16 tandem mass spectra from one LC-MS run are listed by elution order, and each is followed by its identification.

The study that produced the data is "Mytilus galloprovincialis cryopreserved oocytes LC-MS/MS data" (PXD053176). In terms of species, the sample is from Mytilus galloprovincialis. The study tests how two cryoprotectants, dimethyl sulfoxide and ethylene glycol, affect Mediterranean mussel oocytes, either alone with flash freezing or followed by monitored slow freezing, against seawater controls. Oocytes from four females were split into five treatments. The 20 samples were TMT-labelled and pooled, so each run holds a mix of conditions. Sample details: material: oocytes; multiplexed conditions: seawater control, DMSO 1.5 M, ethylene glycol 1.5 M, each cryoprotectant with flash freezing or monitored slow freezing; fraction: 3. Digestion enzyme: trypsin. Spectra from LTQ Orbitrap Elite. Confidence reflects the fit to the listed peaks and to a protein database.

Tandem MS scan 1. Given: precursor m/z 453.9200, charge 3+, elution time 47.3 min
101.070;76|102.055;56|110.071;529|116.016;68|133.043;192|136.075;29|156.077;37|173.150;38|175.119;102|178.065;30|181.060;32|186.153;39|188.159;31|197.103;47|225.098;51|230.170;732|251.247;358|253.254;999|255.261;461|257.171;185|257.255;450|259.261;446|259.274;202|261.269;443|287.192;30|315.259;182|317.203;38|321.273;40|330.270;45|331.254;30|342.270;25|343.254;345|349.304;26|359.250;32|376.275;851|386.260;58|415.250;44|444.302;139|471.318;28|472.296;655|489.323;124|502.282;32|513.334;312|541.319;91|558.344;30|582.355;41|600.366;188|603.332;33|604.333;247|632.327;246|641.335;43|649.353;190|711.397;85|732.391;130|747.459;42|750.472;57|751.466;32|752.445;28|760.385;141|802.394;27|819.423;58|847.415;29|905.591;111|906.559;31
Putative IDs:
1. [+229.1629]-IEC[+57.0215]QSHK[+229.1629] 99%
Theoretical neutral mass: 1358.7382 Da
What each peak is: immonium Q 101.070 | immonium E 102.055 | immonium H 110.071 | immonium C(cam) 133.043 | cleaved tag 230.170 | y2^2 257.171 | a1 315.259 | b1 343.254 | y1-NH3 359.250 | y1 376.275 | a2 444.302 | b2 472.296 | y2 513.334 | y3-H2O 582.355 | y3 600.366 | a3 604.333 | b3 632.327 | y4-NH3 711.397 | a4 732.391 | b4 760.385 | a5 819.423 | b5 847.415

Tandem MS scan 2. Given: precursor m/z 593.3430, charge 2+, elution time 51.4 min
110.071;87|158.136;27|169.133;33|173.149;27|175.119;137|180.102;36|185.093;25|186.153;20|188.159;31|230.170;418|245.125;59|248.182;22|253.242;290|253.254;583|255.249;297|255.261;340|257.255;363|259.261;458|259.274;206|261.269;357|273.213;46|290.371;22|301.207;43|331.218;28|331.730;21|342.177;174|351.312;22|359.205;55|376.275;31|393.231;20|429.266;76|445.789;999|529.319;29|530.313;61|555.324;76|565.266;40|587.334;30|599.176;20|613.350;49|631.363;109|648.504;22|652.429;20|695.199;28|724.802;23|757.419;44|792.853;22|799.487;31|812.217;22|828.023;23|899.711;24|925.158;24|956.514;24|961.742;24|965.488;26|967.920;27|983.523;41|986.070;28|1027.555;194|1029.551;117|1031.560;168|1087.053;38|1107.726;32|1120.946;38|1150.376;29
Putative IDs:
1. [+229.1629]-AQTTPVPSR 90%
Theoretical neutral mass: 1184.6716 Da
From protein: Cilia- and flagella-associated protein 46 (MGAL_10B045638, A0A8B6CHP5)
What each peak is: y1 175.119 | cleaved tag 230.170 | y2-NH3 245.125 | a1 273.213 | b1 301.207 | y3-NH3 342.177 | y3 359.205 | b2 429.266 | b3 530.313 | y5 555.324 | b4-H2O 613.350 | b4 631.363 | y7 757.419

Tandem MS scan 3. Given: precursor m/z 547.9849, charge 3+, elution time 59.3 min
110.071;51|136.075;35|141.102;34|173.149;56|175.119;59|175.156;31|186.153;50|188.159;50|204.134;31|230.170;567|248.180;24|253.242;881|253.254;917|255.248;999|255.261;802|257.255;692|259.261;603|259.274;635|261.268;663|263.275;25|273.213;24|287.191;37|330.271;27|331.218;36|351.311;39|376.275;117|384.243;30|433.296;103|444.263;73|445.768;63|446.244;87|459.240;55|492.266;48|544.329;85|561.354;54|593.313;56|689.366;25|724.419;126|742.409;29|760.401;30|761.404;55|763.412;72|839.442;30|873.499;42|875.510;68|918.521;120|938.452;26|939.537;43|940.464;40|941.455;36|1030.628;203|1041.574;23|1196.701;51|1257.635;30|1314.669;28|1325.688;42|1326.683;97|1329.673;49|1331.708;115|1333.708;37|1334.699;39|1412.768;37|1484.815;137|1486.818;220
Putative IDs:
1. [+229.1629]-TDK[+229.1629]DYQGK[+229.1629] 90%
Theoretical neutral mass: 1640.9342 Da
From protein: Protein SCO1/2 (MGAL_10B071548, A0A8B6FNK2)
What each peak is: immonium Y 136.075 | cleaved tag 230.170 | b1 331.218 | y1 376.275 | y2 433.296 | b2 446.244 | y3-NH3 544.329 | y3 561.354 | y4 724.419 | y5 839.442 | b4 918.521 | y6 1196.701

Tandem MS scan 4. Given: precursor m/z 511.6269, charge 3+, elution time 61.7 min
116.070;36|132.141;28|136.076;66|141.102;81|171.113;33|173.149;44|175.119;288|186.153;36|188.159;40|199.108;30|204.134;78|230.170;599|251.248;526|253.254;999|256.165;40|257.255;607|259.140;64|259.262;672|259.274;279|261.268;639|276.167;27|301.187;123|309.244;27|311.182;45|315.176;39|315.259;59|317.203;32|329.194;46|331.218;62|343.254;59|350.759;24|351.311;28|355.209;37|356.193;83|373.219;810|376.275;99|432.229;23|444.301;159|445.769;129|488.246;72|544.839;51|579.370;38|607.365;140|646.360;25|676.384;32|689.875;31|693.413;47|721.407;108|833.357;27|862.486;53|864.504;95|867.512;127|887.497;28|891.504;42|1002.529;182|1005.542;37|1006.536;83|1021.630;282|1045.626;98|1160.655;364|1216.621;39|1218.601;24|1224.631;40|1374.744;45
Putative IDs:
1. [+229.1629]-LK[+229.1629]TEDDPTR 99%
Theoretical neutral mass: 1531.8612 Da
From protein: Transportin-1 (MGAL_10B025294, A0A8B6FZN2)
What each peak is: y1 175.119 | cleaved tag 230.170 | y2-NH3 259.140 | y2 276.167 | a1 315.259 | b1 343.254 | b2^2 350.759 | y3-H2O 355.209 | y3-NH3 356.193 | y3 373.219 | y4 488.246 | y7 833.357 | b5 1045.626 | b6 1160.655

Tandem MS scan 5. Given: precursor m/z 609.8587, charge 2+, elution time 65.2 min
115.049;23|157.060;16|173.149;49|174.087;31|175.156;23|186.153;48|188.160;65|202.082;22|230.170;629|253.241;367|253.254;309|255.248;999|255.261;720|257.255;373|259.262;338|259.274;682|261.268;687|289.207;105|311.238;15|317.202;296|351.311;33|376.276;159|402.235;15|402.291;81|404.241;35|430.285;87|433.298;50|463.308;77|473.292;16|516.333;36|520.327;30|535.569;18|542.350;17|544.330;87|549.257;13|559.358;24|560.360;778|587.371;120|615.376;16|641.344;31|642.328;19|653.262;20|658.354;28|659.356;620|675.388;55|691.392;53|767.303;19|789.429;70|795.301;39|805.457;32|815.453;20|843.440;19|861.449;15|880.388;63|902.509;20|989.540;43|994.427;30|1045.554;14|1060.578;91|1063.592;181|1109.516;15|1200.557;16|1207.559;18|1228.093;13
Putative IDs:
1. [+229.1629]-SINDPSK[+229.1629] 99%
Theoretical neutral mass: 1217.7021 Da
From protein: Heme-binding protein 2 (MGAL_10B078642, A0A8B6H3W8)
What each peak is: cleaved tag 230.170 | a1 289.207 | b1 317.202 | y1 376.276 | a2 402.291 | b2 430.285 | y2 463.308 | a3 516.333 | y3-H2O 542.350 | b3 544.330 | y3 560.360 | b4-H2O 641.344 | b4-NH3 642.328 | b4 659.356 | y4 675.388 | y5 789.429 | b6 843.440 | y6 902.509

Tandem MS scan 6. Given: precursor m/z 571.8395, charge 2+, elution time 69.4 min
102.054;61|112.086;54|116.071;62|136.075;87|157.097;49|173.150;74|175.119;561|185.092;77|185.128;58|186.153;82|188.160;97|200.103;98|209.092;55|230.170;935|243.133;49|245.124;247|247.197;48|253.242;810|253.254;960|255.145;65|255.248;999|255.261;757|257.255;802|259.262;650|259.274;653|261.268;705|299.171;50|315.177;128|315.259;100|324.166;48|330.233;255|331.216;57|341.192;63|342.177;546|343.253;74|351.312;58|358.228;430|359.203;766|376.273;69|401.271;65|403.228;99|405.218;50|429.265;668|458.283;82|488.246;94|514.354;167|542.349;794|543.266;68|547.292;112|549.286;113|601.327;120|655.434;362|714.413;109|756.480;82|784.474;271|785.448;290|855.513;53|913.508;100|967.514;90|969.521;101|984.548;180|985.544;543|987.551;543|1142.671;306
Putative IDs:
1. [+229.1629]-QAIIEPSR 99%
Theoretical neutral mass: 1141.6658 Da
From protein: Mitochondrial import inner membrane translocase subunit TIM50 (MGAL_10B025236, A0A8B6BG61)
What each peak is: immonium E 102.054 | immonium R-NH3 112.086 | y1 175.119 | cleaved tag 230.170 | y2-NH3 245.124 | a1 330.233 | y3-H2O 341.192 | y3-NH3 342.177 | b1 358.228 | y3 359.203 | a2 401.271 | b2 429.265 | y4 488.246 | a3 514.354 | b3 542.349 | y5 601.327 | b4 655.434 | y6 714.413 | a5 756.480 | b5 784.474 | y7 785.448 | prec 1142.671

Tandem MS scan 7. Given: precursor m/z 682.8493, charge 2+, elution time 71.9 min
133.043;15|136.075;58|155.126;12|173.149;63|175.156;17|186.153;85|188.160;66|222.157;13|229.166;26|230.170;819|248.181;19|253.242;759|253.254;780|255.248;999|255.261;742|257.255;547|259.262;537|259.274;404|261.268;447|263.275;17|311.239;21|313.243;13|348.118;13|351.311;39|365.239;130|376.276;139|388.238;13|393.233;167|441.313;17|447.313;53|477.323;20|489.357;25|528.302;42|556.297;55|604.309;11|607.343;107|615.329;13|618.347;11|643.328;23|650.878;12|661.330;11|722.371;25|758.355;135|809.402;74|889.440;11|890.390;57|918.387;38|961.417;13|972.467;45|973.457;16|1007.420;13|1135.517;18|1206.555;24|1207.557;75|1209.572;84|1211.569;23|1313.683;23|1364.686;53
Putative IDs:
1. [+229.1629]-YYSDC[+57.0215]AK[+229.1629] 90%
Theoretical neutral mass: 1363.6848 Da
From protein: Retinol dehydrogenase 12 (MGAL_10B002175, A0A8B6HF02)
What each peak is: immonium C(cam) 133.043 | immonium Y 136.075 | cleaved tag 230.170 | a1 365.239 | y1 376.276 | b1 393.233 | y2 447.313 | a2 528.302 | b2 556.297 | y3 607.343 | a3 615.329 | b3 643.328 | y4 722.371 | b4 758.355 | y5 809.402 | a5 890.390 | b5 918.387 | y6 972.467 | prec 1364.686

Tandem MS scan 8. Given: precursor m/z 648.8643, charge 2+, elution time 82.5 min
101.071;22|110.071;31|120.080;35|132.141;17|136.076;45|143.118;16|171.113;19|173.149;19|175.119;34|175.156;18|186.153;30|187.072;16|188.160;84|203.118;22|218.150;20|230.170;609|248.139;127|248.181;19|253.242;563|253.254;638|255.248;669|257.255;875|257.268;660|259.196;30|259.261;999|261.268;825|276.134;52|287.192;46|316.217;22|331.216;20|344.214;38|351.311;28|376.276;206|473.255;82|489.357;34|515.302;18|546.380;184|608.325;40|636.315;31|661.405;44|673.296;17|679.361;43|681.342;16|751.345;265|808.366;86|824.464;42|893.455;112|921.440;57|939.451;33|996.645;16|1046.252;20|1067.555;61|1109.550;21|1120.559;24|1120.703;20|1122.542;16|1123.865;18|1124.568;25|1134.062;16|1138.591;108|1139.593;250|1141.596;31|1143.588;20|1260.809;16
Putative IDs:
1. [+229.1629]-GGEYDGLK[+229.1629] 90%
Theoretical neutral mass: 1295.7127 Da
From protein: All-trans-retinol 13,14-reductase (MGAL_10B015288, A0A8B6GB47)
What each peak is: immonium Y 136.076 | cleaved tag 230.170 | a1 259.196 | b1 287.192 | a2 316.217 | b2 344.214 | y1 376.276 | b3 473.255 | y2 489.357 | y3 546.380 | a4 608.325 | b4 636.315 | y4 661.405 | b5 751.345 | b6 808.366 | y5 824.464 | a7 893.455 | b7 921.440

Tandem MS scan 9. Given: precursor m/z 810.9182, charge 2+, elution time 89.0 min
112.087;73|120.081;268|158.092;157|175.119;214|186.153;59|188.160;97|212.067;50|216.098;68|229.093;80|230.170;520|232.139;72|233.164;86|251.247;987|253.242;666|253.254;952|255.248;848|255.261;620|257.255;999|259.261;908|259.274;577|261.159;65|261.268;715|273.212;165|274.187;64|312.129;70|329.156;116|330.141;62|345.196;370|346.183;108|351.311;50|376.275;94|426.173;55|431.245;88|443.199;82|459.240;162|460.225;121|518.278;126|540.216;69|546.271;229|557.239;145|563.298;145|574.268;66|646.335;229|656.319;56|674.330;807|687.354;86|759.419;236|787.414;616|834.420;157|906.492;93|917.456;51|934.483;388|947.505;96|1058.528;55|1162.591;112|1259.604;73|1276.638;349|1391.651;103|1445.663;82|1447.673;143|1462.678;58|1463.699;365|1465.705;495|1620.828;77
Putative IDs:
1. [+229.1629]-DNSQLFINNNGR 99%
Theoretical neutral mass: 1619.8219 Da
From protein: Ig-like domain-containing protein (MGAL_10B033035, A0A8B6EE65)
What each peak is: immonium R-NH3 112.087 | immonium F 120.081 | y1-NH3 158.092 | y1 175.119 | cleaved tag 230.170 | y2 232.139 | int. NSQ-H2O 312.129 | y3-NH3 329.156 | int. NSQ 330.141 | b1 345.196 | y3 346.183 | a2 431.245 | y4-NH3 443.199 | b2 459.240 | y4 460.225 | a3 518.278 | b3 546.271 | y5-NH3 557.239 | y5 574.268 | a4 646.335 | b4-H2O 656.319 | b4 674.330 | y6 687.354 | a5 759.419 | b5 787.414 | y7 834.420 | a6 906.492 | b6-NH3 917.456 | b6 934.483 | y8 947.505 | y9-NH3 1058.528 | y10 1162.591 | y11-NH3 1259.604 | y11 1276.638 | prec 1620.828

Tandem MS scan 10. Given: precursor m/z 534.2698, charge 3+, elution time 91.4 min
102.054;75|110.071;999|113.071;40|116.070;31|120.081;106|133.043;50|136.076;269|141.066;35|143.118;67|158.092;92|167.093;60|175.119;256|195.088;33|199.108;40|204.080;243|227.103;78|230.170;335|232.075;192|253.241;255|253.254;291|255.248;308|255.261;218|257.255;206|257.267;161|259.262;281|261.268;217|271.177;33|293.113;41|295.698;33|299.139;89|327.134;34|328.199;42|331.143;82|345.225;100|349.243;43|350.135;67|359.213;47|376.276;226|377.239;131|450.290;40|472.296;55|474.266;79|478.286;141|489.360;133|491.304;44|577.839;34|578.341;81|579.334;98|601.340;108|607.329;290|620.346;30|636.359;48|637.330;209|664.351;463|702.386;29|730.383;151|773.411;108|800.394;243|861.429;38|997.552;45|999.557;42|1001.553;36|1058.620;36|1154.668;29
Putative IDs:
1. [+229.1629]-FTEGHYYEGLR 99%
Theoretical neutral mass: 1599.7884 Da
From protein: TPM domain-containing protein (MGAL_10B021973, A0A8B6HLK4)
What each peak is: immonium E 102.054 | immonium H 110.071 | immonium F 120.081 | immonium Y 136.076 | y1-NH3 158.092 | int. GH-CO 167.093 | y1 175.119 | int. GH 195.088 | cleaved tag 230.170 | y2-NH3 271.177 | int. YE 293.113 | int. YY-CO 299.139 | int. YY 327.134 | y3-NH3 328.199 | y3 345.225 | a1 349.243 | int. YEG 350.135 | b1 377.239 | a2 450.290 | y4 474.266 | b2 478.286 | a3 579.334 | b3 607.329 | a4 636.359 | y5 637.330 | b4 664.351 | y6 800.394

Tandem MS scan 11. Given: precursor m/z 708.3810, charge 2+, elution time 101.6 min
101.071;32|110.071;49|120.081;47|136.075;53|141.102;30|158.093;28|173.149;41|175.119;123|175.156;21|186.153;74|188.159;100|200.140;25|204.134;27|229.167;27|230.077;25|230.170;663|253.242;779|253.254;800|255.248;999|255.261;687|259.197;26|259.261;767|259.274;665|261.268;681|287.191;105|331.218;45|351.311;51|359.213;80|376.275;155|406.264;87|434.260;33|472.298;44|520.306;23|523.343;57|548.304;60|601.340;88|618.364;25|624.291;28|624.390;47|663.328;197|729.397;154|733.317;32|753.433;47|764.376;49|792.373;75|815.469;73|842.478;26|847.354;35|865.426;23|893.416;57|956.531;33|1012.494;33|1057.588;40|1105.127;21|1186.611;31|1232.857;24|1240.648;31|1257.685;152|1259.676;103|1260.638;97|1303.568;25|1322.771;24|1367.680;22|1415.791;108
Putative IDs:
1. [+229.1629]-GFNDETFK[+229.1629] 90%
Theoretical neutral mass: 1414.7498 Da
From protein: Small subunit ribosomal protein S30 (MGAL_10B059443, A0A8B6FL48)
What each peak is: immonium F 120.081 | cleaved tag 230.170 | a1 259.197 | b1 287.191 | y1 376.275 | a2 406.264 | b2 434.260 | a3 520.306 | y2 523.343 | b3 548.304 | y3 624.390 | b4 663.328 | y4 753.433 | a5 764.376 | b5 792.373 | a6 865.426 | b6 893.416

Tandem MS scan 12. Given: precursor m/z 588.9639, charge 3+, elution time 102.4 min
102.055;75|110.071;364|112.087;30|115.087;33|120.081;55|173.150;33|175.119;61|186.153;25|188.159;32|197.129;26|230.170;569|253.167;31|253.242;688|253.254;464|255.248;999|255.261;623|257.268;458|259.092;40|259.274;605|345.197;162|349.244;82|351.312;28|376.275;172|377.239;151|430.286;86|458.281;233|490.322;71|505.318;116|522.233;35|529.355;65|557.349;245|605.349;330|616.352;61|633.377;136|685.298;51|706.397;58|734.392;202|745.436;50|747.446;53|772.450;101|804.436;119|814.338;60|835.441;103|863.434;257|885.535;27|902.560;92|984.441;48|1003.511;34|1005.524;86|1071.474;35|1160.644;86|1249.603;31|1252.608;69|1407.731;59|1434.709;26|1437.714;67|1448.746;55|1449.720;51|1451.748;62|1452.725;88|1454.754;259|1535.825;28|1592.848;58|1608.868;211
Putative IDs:
1. [+229.1629]-DIVHSGLEYSMER 90%
Theoretical neutral mass: 1763.8715 Da
From protein: glutamate dehydrogenase [NAD(P)(+)] (MGAL_10B037537, A0A8B6DR79)
What each peak is: immonium E 102.055 | immonium H 110.071 | immonium R-NH3 112.087 | y1 175.119 | cleaved tag 230.170 | b1 345.197 | a2 430.286 | b2 458.281 | y4 522.233 | a3 529.355 | b3 557.349 | y5 685.298 | y6 814.338 | y8 984.441 | y9 1071.474
Apparently also in the isolation window: [+229.1629]-FLDEEIRQEK[+229.1629], charge 3, m/z 589.00; its peaks: y1 376.275 | b2 490.322 | y2 505.318 | b3 605.349 | y3 633.377 | b4 734.392 | b5 863.434 | y5 902.560 | y7 1160.644

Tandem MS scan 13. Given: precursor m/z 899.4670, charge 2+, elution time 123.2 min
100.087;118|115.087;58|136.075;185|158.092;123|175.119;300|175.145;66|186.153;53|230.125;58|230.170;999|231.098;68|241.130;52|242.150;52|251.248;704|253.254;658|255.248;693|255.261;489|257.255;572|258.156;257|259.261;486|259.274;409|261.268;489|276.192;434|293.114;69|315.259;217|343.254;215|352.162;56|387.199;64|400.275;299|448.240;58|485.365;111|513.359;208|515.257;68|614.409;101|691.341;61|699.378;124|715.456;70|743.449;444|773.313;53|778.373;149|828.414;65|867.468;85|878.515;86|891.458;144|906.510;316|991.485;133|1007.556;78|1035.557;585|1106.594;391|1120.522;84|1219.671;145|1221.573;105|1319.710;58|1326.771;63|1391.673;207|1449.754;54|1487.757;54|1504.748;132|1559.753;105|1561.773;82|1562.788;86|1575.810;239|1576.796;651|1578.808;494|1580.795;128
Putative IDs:
1. [+229.1629]-LGLTEYEAIQEM[+15.9949]R 99%
Theoretical neutral mass: 1796.9181 Da
From protein: Creatine kinase (MGAL_10B039074, A0A8B6G3F1)
What each peak is: immonium Y 136.075 | y1-NH3 158.092 | y1 175.119 | cleaved tag 230.170 | y2-CH4SO 258.156 | a1 315.259 | b1 343.254 | y3-CH4SO 387.199 | b2 400.275 | a3 485.365 | b3 513.359 | y4-CH4SO 515.257 | b4 614.409 | y6-CH4SO 699.378 | a5 715.456 | b5 743.449 | prec-CH4SO^2 867.468 | a6 878.515 | b6 906.510 | y8-CH4SO 991.485 | a7 1007.556 | b7 1035.557 | b8 1106.594 | y9-CH4SO 1120.522 | b9 1219.671 | y10-CH4SO 1221.573 | y12-CH4SO 1391.673

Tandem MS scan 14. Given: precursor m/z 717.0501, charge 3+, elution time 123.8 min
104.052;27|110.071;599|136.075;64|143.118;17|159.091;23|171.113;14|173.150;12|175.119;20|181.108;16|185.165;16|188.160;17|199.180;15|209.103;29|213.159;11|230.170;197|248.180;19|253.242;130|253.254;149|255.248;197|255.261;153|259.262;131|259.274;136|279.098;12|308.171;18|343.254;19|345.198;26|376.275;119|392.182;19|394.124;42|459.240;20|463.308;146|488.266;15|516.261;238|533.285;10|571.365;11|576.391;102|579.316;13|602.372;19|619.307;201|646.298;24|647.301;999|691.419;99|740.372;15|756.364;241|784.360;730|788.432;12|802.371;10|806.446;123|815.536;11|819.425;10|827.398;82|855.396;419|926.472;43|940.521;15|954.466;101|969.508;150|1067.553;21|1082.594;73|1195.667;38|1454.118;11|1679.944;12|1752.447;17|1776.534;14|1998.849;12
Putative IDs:
1. [+229.1629]-DNGMHAVIIYDDLSK[+229.1629] 99%
Theoretical neutral mass: 2148.1291 Da
From protein: ATP synthase subunit alpha (MGAL_10B056553, A0A8B6CRC1)
What each peak is: immonium M 104.052 | immonium H 110.071 | immonium Y 136.075 | int. AV-CO 143.118 | int. AV 171.113 | int. HA-CO 181.108 | int. VI-CO 185.165 | int. HA 209.103 | int. VI 213.159 | cleaved tag 230.170 | int. YD 279.098 | int. HAV 308.171 | b1 345.198 | y1 376.275 | int. IYD 392.182 | int. YDD 394.124 | b2 459.240 | y2 463.308 | a3 488.266 | b3 516.261 | y7-NH3^2 533.285 | y3 576.391 | a4 619.307 | b4 647.301 | y4 691.419 | a5 756.364 | b5 784.360 | y5-H2O 788.432 | y5 806.446 | a6 827.398 | b6 855.396 | a7 926.472 | b7 954.466 | y6 969.508 | b8 1067.553 | y7 1082.594 | y8 1195.667

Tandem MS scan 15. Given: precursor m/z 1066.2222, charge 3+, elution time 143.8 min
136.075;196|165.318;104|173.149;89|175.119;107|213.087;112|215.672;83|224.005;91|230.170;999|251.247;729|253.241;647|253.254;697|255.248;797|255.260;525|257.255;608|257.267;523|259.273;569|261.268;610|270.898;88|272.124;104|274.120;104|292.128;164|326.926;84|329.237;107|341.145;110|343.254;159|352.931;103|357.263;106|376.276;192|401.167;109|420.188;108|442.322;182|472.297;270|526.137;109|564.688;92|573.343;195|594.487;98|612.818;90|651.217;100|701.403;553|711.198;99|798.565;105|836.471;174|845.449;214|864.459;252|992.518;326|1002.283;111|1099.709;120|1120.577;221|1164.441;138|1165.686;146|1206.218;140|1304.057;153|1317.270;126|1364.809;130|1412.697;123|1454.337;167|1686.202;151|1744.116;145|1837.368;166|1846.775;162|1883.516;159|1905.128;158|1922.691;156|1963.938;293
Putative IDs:
1. [+229.1629]-LETQYQQLPSSEITFSNRPENEK[+229.1629] 90%
Theoretical neutral mass: 3195.6454 Da
From protein: Vitellinogen open beta-sheet domain-containing protein (MGAL_10B011716, A0A8B6HL13)
What each peak is: immonium Y 136.075 | cleaved tag 230.170 | b1 343.254 | y1 376.276 | b2 472.297 | b3 573.343 | b4 701.403 | a5 836.471 | y5 845.449 | b5 864.459 | b6 992.518 | b7 1120.577

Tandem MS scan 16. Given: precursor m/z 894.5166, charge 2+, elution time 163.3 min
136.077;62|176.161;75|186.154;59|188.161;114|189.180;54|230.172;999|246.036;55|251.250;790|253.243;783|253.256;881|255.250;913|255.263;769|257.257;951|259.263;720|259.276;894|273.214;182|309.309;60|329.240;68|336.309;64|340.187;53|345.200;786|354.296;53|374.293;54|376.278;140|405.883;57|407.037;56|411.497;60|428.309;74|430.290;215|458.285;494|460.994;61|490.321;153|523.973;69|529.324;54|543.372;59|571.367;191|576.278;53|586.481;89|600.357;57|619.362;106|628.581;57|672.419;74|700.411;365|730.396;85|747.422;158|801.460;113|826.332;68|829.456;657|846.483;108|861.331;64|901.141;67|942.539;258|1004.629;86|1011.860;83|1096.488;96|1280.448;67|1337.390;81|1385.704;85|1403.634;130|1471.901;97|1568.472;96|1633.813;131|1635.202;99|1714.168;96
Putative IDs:
1. [+229.1629]-DLIEELVQENK[+229.1629] 90%
Theoretical neutral mass: 1787.0082 Da
From protein: Vitellogenin (MGAL_10B083961, A0A8B6F3S5)
What each peak is: cleaved tag 230.172 | b1 345.200 | y1 376.278 | a2 430.290 | b2 458.285 | y2 490.321 | a3 543.372 | b3 571.367 | y3 619.362 | a4 672.419 | b4 700.411 | y4-NH3 730.396 | y4 747.422 | a5 801.460 | b5 829.456 | y5 846.483 | b6 942.539